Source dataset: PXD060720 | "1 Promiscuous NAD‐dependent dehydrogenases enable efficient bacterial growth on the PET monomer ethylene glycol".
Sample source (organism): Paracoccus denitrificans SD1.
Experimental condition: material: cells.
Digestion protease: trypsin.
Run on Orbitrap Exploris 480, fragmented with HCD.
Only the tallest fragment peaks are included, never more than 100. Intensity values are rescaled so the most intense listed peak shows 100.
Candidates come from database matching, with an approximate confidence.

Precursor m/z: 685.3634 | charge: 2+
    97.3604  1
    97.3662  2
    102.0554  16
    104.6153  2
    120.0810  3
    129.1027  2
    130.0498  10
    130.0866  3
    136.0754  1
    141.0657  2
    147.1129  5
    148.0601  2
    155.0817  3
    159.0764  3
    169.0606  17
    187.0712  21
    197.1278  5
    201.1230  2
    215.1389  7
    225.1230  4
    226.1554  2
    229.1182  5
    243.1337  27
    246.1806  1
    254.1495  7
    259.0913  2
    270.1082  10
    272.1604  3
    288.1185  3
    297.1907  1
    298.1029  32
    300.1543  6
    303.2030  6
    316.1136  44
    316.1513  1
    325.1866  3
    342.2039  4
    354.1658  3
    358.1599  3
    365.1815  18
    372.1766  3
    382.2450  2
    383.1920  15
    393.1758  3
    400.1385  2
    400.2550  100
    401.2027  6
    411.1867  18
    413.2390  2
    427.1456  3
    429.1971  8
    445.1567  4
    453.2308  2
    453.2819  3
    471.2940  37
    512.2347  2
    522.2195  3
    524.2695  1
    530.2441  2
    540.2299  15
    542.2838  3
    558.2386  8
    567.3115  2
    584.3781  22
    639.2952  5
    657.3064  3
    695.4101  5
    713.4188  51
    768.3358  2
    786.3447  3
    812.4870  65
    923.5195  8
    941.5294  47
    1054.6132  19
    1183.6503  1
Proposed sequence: EGELEVEIAPGVK (near certain)
Modifications: none
Elemental formula: C60H100N14O22
Theoretical neutral mass: 1368.7137 Da
Mass error: -1.0 ppm
Intensity explained: 86%
Bonds covered: 11 of 12
Protein: Sec translocon accessory complex subunit YajC (Pden_1417, A1B1X4)
Position in protein: 76-88
Order taken from the database: E1-G2
Interpreted peaks:
mz,ion
102.06,a(1)
129.10,y(1)-H2O
130.09,y(1)-NH3
147.11,y(1)
155.08,int. PG
159.08,a(2)
169.06,b(2)-H2O
187.07,b(2)
201.12,int. EV-CO
215.14,int. EL-CO
225.12,int. EL-H2O
229.12,int. EV
243.13,int. EL
246.18,y(2)
254.15,int. PGV
288.12,a(3)
298.10,b(3)-H2O
300.15,int. GEL
303.20,y(3)
316.11,b(3)
325.19,int. APGV
342.20,int. LEV
354.17,int. ELE-H2O
358.16,int. EVE
372.18,int. ELE
382.25,y(4)-H2O
400.26,y(4)
401.20,a(4)
411.19,b(4)-H2O
413.24,int. VEIA
429.20,b(4)
471.29,y(5)
530.24,a(5)
540.23,b(5)-H2O
558.24,b(5)
584.38,y(6)
639.30,b(6)-H2O
657.31,b(6)
695.41,y(7)-H2O
713.42,y(7)
768.34,b(7)-H2O
786.34,b(7)
812.49,y(8)
923.52,y(9)-H2O
941.53,y(9)
1054.61,y(10)
1183.65,y(11)